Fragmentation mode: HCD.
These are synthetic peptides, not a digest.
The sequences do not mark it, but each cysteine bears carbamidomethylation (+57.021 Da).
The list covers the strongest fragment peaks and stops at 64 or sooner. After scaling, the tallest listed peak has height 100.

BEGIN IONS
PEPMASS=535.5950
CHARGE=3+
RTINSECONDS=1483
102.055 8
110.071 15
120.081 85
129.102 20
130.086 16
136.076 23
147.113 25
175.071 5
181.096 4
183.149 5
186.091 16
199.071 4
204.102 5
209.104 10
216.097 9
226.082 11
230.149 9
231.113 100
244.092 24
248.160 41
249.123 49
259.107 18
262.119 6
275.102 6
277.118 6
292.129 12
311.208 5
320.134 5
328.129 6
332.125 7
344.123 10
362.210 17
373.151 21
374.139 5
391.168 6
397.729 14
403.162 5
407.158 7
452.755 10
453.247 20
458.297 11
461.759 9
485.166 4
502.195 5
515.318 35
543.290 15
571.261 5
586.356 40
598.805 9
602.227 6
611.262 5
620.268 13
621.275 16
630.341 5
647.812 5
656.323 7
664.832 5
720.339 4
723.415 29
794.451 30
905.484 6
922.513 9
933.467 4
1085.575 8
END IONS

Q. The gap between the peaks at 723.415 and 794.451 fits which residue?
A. The gap comes to 71.036. The residue that fits is alanine (A), residue mass 71.037.

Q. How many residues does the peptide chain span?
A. Number of residues: 14.

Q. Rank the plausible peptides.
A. EFNEYQAHAGPITK (very high, 99%)

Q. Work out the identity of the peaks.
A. 147.113 y1; 248.160 y2; 458.297 y4; 515.318 y5; 586.356 y6; 723.415 y7; 362.210 y7^2; 794.451 y8; 397.729 y8^2; 922.513 y9; 461.759 y9^2; 1085.575 y10; 543.290 y10^2; 664.832 y12^2; 277.118 b2; 129.102 y1-H2O; 130.086 y1-NH3; 230.149 y2-H2O; 905.484 y9-NH3; 452.755 y9-H2O^2; 453.247 y9-NH3^2; 598.805 y11-H2O^2; 656.323 y12-NH3^2; 259.107 b2-H2O; 373.151 b3-H2O; 502.195 b4-H2O; 102.055 a1; 249.123 a2; 209.104 internal-AH; 216.097 internal-NE-CO; 226.082 internal-NE-H2O; 244.092 internal-NE; 262.119 internal-FN; 292.129 internal-YQ; 407.158 internal-NEY; 110.071 imm H; 120.081 imm F; 136.076 imm Y

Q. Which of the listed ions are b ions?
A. b2.

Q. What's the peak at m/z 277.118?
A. m/z 277.118 is labelled b2, which refers to the first 2 residues (EF), charge 1+.

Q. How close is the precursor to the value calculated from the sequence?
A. The calculated m/z comes out at 535.5950, for an error of +0.1 ppm.